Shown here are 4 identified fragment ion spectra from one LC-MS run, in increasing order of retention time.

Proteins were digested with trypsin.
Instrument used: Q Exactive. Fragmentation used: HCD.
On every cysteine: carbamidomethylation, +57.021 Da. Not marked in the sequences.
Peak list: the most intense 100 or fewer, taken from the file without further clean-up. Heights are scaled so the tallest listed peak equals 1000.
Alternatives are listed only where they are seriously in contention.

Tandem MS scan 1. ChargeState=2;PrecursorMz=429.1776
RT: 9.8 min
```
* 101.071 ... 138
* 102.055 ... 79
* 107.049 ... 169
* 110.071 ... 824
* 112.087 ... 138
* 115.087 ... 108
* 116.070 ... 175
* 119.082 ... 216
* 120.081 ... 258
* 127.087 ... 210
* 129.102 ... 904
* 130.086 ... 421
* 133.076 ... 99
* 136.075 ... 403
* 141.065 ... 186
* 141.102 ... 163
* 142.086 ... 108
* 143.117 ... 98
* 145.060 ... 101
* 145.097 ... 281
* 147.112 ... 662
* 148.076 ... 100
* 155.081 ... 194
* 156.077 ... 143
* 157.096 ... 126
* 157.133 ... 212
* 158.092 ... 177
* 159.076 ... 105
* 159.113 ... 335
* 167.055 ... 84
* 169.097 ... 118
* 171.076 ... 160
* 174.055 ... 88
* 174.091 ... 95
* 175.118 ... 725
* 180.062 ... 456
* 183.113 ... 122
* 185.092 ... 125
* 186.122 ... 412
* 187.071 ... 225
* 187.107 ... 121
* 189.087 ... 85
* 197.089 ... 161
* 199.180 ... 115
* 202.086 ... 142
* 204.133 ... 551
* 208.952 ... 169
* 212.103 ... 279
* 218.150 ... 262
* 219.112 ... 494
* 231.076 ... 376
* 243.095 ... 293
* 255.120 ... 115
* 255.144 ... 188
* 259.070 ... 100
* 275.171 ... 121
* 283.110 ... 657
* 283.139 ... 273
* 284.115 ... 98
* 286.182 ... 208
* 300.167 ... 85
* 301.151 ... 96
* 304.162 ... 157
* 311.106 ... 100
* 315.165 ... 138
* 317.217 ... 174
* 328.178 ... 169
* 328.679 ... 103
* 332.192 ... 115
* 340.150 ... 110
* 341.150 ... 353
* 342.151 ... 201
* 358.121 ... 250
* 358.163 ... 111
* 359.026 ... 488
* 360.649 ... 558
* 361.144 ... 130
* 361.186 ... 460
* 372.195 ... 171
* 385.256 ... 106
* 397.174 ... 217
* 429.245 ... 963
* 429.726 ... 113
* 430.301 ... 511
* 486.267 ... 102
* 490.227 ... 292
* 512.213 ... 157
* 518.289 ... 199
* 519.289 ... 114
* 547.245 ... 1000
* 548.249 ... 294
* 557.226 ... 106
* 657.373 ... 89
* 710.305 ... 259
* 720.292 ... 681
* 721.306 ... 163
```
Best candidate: M[Oxidation]YGEGER
Certainty: 0.99
Competing matches: none close
Observed mass: 856.341 Da
Matched peaks:
- 175.118: y1
- 304.162: y2
- 361.186: y3
- 490.227: y4
- 547.245: y5
- 710.305: y6
- 311.106: b2
- 158.092: y1-NH3
- 283.110: a2
- 397.174: precursor-CH4SO++
- 102.055: immonium E
- 112.087: immonium R-NH3
- 136.075: immonium Y
- 284.115: a2 M+1
- 548.249: y5 M+1

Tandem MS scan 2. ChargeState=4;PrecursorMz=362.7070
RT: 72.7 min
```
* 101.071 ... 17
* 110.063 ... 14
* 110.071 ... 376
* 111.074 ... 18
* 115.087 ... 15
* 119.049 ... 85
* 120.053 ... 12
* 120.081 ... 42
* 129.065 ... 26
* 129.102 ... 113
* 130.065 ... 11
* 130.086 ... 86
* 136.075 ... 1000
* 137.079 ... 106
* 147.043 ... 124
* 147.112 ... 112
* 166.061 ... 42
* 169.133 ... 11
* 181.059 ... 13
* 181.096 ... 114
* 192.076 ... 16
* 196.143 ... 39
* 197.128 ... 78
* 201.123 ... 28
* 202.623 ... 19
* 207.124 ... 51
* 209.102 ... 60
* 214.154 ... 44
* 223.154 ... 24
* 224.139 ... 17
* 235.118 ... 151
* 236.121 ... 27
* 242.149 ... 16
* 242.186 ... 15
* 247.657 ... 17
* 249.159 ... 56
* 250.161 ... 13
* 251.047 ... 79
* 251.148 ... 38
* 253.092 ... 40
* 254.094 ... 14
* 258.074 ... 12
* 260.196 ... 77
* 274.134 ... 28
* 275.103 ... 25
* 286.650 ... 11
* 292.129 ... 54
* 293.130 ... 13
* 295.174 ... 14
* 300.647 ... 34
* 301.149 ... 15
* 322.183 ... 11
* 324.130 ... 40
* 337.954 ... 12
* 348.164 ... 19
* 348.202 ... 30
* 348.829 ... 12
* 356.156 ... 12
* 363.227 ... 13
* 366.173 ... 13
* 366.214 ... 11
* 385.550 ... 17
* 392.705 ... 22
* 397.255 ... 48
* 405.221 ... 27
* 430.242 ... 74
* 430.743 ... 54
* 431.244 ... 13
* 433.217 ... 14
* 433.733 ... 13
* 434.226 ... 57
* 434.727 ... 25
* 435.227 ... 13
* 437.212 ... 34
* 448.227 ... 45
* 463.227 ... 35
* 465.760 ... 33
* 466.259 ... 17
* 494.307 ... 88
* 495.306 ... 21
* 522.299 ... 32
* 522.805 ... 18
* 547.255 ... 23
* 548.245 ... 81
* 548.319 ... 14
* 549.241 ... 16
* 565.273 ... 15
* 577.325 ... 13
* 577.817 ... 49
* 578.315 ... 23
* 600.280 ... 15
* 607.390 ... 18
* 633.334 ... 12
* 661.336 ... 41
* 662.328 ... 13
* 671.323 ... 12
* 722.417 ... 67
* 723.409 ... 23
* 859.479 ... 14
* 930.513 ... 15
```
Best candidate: IYQIAHDLPHLK
Certainty: 0.99
Competing matches: none close
Observed mass: 1446.799 Da
Matched peaks:
- 147.112: y1
- 260.196: y2
- 397.255: y3
- 494.307: y4
- 247.657: y4++
- 607.390: y5
- 722.417: y6
- 859.479: y7
- 430.242: y7++
- 930.513: y8
- 465.760: y8++
- 522.299: y9++
- 129.102: y1-H2O
- 130.086: y1-NH3
- 242.186: y2-H2O
- 577.325: y10-H2O++
- 577.817: y10-NH3++
- 249.159: a2
- 207.124: internal-PH-CO
- 209.102: internal-AH
- 214.154: internal-QI-CO
- 223.154: internal-HL-CO
- 235.118: internal-PH
- 242.149: internal-QI
- 251.148: internal-HL
- 253.092: internal-HD
- 292.129: internal-YQ
- 324.130: internal-AHD
- 348.202: internal-LPH
- 437.212: internal-IAHD
- 463.227: internal-HDLP
- 101.071: immonium Q
- 110.071: immonium H
- 136.075: immonium Y
- 111.074: immonium H M+1
- 137.079: immonium Y M+1
- 236.121: internal-PH M+1
- 250.161: a2 M+1
- 254.094: internal-HD M+1
- 293.130: internal-YQ M+1
- 430.743: y7++ M+1
- 431.244: y7++ M+2
- 466.259: y8++ M+1
- 495.306: y4 M+1
- 522.805: y9++ M+1
- 578.315: y10-NH3++ M+1

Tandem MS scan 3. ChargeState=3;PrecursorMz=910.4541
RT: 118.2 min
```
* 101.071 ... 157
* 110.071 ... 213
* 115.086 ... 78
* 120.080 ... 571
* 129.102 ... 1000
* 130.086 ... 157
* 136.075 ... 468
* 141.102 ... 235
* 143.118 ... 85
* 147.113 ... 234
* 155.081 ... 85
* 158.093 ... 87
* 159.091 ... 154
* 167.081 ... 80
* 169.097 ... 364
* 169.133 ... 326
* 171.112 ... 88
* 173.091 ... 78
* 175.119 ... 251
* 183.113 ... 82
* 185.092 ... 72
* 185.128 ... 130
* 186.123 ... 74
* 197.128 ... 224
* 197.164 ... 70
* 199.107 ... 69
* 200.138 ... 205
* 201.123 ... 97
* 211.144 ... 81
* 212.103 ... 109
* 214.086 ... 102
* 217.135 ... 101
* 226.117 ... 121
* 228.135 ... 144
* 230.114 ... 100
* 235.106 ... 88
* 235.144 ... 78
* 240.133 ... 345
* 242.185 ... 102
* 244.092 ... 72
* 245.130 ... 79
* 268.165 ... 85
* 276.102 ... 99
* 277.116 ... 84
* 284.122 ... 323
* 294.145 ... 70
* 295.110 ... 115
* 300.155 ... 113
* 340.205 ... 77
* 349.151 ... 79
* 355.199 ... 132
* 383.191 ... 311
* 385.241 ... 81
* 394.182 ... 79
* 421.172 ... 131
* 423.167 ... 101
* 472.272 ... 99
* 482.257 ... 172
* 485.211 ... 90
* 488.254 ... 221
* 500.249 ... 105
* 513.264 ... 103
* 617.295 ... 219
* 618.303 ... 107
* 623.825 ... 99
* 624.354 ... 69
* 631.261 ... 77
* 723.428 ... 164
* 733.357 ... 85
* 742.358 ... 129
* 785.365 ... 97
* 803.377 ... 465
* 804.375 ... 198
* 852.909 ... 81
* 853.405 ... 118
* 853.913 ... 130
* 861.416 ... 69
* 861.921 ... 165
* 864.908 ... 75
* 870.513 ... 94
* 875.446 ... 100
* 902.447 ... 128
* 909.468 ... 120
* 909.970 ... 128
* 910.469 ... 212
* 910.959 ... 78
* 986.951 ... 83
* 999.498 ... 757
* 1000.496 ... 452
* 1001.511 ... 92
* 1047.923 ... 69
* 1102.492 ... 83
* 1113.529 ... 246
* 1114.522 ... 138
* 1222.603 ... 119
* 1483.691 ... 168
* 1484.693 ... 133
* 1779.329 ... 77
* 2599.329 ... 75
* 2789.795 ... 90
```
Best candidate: KLPADVVFM[Oxidation]QTPAAMNPVWEQNAR
Certainty: 0.99
Competing matches: none close
Observed mass: 2728.340 Da
Matched peaks:
- 175.119: y1
- 488.254: y4
- 617.295: y5
- 803.377: y6
- 902.447: y7
- 999.498: y8
- 500.249: y8++
- 1113.529: y9
- 1483.691: y13
- 742.358: y13++
- 242.185: b2
- 723.428: b7
- 870.513: b8
- 623.825: b11++
- 158.093: y1-NH3
- 785.365: y6-H2O
- 733.357: y13-H2O++
- 197.128: b4-NH3++
- 240.133: internal-PAA
- 284.122: internal-PAD
- 383.191: internal-PADV
- 423.167: internal-FM[Oxidation]Q
- 482.257: internal-PADVV
- 101.071: immonium Q
- 120.080: immonium F
- 159.091: immonium W
- 618.303: y5 M+1
- 804.375: y6 M+1
- 1000.496: y8 M+1
- 1114.522: y9 M+1
- 1484.693: y13 M+1

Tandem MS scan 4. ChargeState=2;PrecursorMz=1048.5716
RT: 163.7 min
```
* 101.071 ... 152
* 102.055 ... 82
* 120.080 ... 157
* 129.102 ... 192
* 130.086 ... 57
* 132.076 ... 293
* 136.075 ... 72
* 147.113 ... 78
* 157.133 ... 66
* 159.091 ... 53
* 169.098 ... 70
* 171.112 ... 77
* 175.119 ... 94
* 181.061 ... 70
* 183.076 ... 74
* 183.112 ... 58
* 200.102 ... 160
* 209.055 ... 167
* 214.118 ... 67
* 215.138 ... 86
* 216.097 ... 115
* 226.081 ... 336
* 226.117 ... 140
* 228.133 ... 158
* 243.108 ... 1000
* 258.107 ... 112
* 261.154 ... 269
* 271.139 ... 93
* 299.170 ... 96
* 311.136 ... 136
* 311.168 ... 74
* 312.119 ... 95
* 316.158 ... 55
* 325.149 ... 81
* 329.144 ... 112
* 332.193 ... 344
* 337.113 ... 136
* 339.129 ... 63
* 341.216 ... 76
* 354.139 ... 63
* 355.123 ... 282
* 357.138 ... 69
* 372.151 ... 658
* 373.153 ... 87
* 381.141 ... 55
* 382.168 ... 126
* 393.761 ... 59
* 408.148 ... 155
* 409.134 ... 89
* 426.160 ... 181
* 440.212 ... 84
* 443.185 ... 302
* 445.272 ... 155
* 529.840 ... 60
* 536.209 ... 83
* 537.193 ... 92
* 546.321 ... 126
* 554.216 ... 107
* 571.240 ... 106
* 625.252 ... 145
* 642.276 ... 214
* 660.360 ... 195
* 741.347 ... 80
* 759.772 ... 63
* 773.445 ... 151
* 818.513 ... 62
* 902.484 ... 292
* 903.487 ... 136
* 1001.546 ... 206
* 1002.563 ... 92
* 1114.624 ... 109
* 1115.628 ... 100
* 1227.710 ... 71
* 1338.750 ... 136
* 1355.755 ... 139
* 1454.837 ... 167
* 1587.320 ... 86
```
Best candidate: NQEAQAVQLLVELNTLANK
Certainty: 0.99
Competing matches: none close
Observed mass: 2095.129 Da
Matched peaks:
- 147.113: y1
- 261.154: y2
- 332.193: y3
- 445.272: y4
- 546.321: y5
- 660.360: y6
- 773.445: y7
- 902.484: y8
- 1001.546: y9
- 1114.624: y10
- 1227.710: y11
- 1355.755: y12
- 1454.837: y13
- 243.108: b2
- 372.151: b3
- 443.185: b4
- 571.240: b5
- 642.276: b6
- 741.347: b7
- 129.102: y1-H2O
- 130.086: y1-NH3
- 1338.750: y12-NH3
- 226.081: b2-NH3
- 354.139: b3-H2O
- 355.123: b3-NH3
- 426.160: b4-NH3
- 554.216: b5-NH3
- 625.252: b6-NH3
- 171.112: internal-AV
- 200.102: internal-AQ
- 215.138: internal-TL
- 216.097: internal-NT
- 228.133: internal-VQ
- 258.107: internal-QE
- 271.139: internal-AQA
- 299.170: internal-QAV
- 329.144: internal-QEA
- 341.216: internal-VQL
- 101.071: immonium Q
- 102.055: immonium E
- 373.153: b3 M+1
- 903.487: y8 M+1
- 1115.628: y10 M+1